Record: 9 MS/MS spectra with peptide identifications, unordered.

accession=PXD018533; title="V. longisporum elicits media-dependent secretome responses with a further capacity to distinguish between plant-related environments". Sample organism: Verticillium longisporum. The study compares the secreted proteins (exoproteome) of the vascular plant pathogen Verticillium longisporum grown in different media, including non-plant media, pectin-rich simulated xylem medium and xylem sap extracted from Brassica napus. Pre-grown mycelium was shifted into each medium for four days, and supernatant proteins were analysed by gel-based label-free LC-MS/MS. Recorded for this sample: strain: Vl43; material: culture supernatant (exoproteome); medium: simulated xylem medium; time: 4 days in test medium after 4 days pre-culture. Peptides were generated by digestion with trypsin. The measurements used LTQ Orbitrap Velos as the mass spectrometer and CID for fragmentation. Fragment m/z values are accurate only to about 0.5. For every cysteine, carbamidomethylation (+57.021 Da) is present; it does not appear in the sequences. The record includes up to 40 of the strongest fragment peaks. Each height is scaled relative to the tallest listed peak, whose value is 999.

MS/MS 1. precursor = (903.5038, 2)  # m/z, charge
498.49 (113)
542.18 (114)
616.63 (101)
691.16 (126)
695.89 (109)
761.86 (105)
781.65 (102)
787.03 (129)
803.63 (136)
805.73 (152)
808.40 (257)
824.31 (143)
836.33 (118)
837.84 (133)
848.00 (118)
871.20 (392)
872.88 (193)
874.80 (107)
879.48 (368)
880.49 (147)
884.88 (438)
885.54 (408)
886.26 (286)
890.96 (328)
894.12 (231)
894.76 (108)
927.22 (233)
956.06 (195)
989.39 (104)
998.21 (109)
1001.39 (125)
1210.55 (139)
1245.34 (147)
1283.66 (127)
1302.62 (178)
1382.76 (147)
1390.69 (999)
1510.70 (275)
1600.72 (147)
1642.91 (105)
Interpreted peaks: y7 = 808.40 | y8 +A = 879.48 | y13 = 1390.69 | y13++ = 695.89 | b14 = 1382.76 | b16-NH3 = 1642.91 | prec-H2O++ = 894.76 | y8 isotope = 880.49
Interpretation: TTNVPLTSIAGLTINYK
Estimated confidence: 90%
Mods: none
Mass error: -0.2 ppm
Explained intensity: 28%
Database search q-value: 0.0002
Observed mass: 1804.993 Da

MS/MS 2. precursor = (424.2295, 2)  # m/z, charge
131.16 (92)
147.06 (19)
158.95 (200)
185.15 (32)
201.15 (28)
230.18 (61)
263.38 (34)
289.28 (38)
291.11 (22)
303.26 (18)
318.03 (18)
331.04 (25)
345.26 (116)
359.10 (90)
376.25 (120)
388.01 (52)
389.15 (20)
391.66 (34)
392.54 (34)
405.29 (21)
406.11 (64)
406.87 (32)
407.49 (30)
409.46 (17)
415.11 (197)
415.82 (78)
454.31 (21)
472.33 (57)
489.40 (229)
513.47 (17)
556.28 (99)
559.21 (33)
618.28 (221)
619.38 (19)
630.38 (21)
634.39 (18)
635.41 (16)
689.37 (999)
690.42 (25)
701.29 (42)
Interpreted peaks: y1 +K = 147.06 | y3 +AA = 289.28 | y4 +S = 376.25 | y5 +I = 489.40 | y6 +E = 618.28 | y7 +A = 689.37 | y7++ = 345.26 | b2 +SA = 158.95 | b3 +A = 230.18 | b4 +E = 359.10 | b6 +IS = 559.21 | b7 +A = 630.38 | b8 +A = 701.29 | y2-NH3 = 201.15 | b5-H2O = 454.31 | a2 = 131.16 | prec-H2O++ = 415.11 | y6 isotope = 619.38 | y7 isotope = 690.42
Interpretation: SAAEISAAK
Estimated confidence: 99%
Mods: none
Mass error: -0.3 ppm
Explained intensity: 78%
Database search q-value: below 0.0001
Observed mass: 846.444 Da

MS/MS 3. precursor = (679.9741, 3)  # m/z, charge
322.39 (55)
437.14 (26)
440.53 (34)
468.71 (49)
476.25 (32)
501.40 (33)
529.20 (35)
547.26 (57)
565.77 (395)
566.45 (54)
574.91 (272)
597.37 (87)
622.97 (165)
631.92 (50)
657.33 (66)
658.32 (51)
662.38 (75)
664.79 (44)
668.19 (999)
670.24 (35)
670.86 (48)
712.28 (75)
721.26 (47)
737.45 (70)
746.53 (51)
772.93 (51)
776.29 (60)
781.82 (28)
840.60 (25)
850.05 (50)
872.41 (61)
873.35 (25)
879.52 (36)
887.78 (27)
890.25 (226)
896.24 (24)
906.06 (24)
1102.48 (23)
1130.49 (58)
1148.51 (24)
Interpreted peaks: y3 +DFR = 437.14 | y4 +C = 597.37 | y5 +A = 668.19 | y7 +PN = 879.52 | y8++ +G = 468.71 | y10 +PD = 1148.51 | y10++ = 574.91 | y11++ +N = 631.92 | y13++ +QT = 746.53 | y14++ +A = 781.82 | y17++ +GTA = 896.24 | b5 = 476.25 | b6 +A = 547.26 | b8 +QT = 776.29 | b9 +N = 890.25 | b11 +PD = 1102.48 | b15++ = 721.26 | y10-H2O++ = 565.77 | y11-H2O++ = 622.97 | b6-H2O = 529.20 | b7-H2O = 657.33 | b9-H2O = 872.41 | b9-H2O isotope = 873.35
Interpretation: VFGTAAQTNPDGPNACDFR
Estimated confidence: 99%
Mods: only the fixed ones
Mass error: -0.3 ppm
Explained intensity: 78%
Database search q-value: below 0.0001
Observed mass: 2036.900 Da

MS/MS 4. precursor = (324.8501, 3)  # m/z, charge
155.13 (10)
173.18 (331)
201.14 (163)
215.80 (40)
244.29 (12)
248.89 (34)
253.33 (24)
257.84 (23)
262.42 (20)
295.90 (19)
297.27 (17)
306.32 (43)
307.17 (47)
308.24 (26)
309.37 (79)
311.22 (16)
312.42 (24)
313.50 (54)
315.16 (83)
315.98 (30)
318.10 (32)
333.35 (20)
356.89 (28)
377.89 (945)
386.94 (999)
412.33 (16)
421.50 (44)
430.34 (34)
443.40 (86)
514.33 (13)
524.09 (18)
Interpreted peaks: y5 = 514.33 | y5++ = 257.84 | y7++ +EE = 386.94 | b2 +SL = 201.14 | y7-H2O++ = 377.89 | a2 = 173.18 | y8++ or y4 = 443.40
Interpretation: SLEEAAKPK
Estimated confidence: 95%
Mods: none
Mass error: -0.3 ppm
Explained intensity: 77%
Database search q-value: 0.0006
Observed mass: 971.528 Da

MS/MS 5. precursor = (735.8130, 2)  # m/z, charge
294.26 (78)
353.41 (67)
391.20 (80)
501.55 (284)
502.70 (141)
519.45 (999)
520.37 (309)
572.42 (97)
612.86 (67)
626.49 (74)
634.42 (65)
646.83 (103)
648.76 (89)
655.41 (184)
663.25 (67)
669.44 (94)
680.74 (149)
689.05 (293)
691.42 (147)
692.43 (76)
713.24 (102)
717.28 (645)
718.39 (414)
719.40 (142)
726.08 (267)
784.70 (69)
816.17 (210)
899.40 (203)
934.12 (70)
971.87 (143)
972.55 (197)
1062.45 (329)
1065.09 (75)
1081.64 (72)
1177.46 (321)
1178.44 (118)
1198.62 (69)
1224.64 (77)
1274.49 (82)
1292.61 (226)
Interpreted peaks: y2 +DC = 294.26 | y6 = 816.17 | y7 +R = 972.55 | y9 +LI = 1198.62 | b6 = 655.41 | b8 +ED = 899.40 | b9 +Y = 1062.45 | b10 +D = 1177.46 | b11 +D = 1292.61 | b11++ = 646.83 | b11-H2O = 1274.49 | b10 isotope = 1178.44
Interpretation: GSQLIREDYDDC
Estimated confidence: 99%
Mods: only the fixed ones
Mass error: +1.5 ppm
Explained intensity: 29%
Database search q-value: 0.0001
Observed mass: 1469.611 Da

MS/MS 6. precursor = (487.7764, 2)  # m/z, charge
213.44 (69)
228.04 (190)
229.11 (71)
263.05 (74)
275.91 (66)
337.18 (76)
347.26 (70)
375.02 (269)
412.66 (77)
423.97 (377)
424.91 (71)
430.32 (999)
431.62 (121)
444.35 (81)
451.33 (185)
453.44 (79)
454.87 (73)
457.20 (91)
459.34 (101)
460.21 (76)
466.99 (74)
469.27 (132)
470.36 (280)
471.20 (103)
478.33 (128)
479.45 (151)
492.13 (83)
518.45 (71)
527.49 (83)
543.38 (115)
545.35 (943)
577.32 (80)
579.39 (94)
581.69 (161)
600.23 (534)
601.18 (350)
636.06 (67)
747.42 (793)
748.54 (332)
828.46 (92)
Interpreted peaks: y3 +PWK = 430.32 | y4 +I = 543.38 | y5 +G = 600.23 | y6 +F = 747.42 | y7++ +V = 423.97 | y8++ +A = 459.34 | b3 +GAV = 228.04 | b4 +F = 375.02 | b6 +GI = 545.35 | b8 +PW = 828.46 | a4 = 347.26 | y6 isotope = 748.54
Interpretation: GAVFGIPWK
Estimated confidence: 99%
Mods: none
Mass error: -0.3 ppm
Explained intensity: 61%
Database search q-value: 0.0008
Observed mass: 973.538 Da

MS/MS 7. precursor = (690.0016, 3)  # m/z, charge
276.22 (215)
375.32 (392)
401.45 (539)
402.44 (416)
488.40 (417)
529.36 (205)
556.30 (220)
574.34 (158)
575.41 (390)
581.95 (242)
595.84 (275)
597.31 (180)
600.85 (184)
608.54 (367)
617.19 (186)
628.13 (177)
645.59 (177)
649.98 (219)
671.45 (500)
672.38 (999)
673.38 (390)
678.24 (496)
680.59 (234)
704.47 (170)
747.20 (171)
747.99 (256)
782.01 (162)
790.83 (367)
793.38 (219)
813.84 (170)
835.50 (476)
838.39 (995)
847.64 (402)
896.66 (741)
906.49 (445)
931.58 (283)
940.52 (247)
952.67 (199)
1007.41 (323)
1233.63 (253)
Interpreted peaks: y2 +EK = 276.22 | y3 +V = 375.32 | y4 +L = 488.40 | y5 +S = 575.41 | y6 +E = 704.47 | y7 +M = 835.50 | y8 +A = 906.49 | y10++ +WT = 597.31 | y17++ = 940.52 | b6 = 574.34 | b11++ = 581.95 | b12 +A = 1233.63 | b12++ = 617.19 | b15++ +MES = 790.83 | b16++ +L = 847.64 | y17-H2O++ = 931.58 | b6-H2O = 556.30 | b12-H2O++ = 608.54 | b15-H2O++ = 782.01 | b16-H2O++ = 838.39 | b18-H2O++ = 952.67
Interpretation: TSNASIAETWTAMESLVEK
Estimated confidence: 99%
Mods: none
Mass error: -0.0 ppm
Explained intensity: 50%
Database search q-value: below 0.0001
Observed mass: 2066.983 Da

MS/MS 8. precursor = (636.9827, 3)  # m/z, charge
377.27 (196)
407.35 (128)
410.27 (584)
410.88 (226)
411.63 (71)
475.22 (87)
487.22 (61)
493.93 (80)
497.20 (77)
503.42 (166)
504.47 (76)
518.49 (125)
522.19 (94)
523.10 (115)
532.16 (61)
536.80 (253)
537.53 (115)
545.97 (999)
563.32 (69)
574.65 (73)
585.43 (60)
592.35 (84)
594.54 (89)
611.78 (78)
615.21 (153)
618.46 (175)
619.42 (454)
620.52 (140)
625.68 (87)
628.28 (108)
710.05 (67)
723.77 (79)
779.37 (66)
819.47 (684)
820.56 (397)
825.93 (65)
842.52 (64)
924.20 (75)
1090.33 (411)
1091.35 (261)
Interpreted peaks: y7 = 819.47 | y7++ = 410.27 | y8++ +W = 503.42 | b5 = 628.28 | b8 +YLW = 1090.33 | b8++ = 545.97 | b9++ +P = 594.54 | b4-H2O = 497.20 | b8-H2O++ = 536.80 | b9-H2O++ = 585.43 | y7 isotope = 820.56 | b8 isotope = 1091.35
Interpretation: TM[Oxidation]HELYLWPFADTLR
Estimated confidence: 90%
Mods: oxidation on M2
Mass error: +1.2 ppm
Explained intensity: 56%
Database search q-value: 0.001
Observed mass: 1907.926 Da

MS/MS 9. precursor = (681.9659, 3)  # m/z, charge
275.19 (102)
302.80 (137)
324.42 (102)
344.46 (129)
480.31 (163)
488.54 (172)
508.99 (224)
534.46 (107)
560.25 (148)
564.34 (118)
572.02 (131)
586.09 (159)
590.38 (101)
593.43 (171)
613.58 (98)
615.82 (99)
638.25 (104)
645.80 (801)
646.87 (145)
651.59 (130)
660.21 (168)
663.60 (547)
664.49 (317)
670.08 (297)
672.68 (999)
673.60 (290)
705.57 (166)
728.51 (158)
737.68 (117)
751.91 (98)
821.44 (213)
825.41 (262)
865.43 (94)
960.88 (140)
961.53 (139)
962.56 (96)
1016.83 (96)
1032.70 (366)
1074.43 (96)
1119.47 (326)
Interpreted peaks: y6++ = 302.80 | y7 +T = 705.57 | y8 +C = 865.43 | b9++ = 480.31 | b10++ +G = 508.99 | b11++ +Y = 590.38 | y10-H2O++ = 534.46
Interpretation: ASVQDACNIGYCTQNGGTK
Estimated confidence: 90%
Mods: only the fixed ones
Mass error: -1.3 ppm
Explained intensity: 12%
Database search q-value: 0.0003
Observed mass: 2042.876 Da